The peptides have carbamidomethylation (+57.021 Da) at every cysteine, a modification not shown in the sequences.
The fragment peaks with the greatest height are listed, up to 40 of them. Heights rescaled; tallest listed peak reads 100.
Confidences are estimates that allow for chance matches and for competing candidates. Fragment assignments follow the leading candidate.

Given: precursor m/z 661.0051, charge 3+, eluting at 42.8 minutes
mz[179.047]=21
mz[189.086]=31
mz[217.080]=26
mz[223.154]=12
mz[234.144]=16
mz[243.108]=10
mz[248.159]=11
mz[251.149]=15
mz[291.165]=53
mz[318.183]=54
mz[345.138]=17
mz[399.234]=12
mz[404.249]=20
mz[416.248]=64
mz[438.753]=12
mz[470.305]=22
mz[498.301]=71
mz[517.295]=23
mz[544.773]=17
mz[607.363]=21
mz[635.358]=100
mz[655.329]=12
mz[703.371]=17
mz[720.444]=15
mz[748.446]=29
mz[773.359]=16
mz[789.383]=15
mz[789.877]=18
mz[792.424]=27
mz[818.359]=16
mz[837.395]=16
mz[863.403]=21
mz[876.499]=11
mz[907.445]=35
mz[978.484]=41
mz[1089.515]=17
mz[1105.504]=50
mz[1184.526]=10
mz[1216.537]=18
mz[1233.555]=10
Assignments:
m/z 234.144: y2
m/z 291.165: y3
m/z 404.249: y4
m/z 703.371: y7
m/z 863.403: y8
m/z 1105.504: y11
m/z 1233.555: y12
m/z 399.234: b3
m/z 748.446: b6
m/z 876.499: b7
m/z 438.753: b7^2
m/z 789.383: b14^2
m/z 1216.537: y12-NH3
m/z 720.444: a6
m/z 655.329: parent-NH3^3
m/z 243.108: internal-QGG
Sequence: REILHVQGGQCGNQIGSK (confidence 90%)
Precursor error: -1.2 ppm
Neutral mass: 1979.993 Da

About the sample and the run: Protease used: trypsin. The instrument in this experiment was Q Exactive.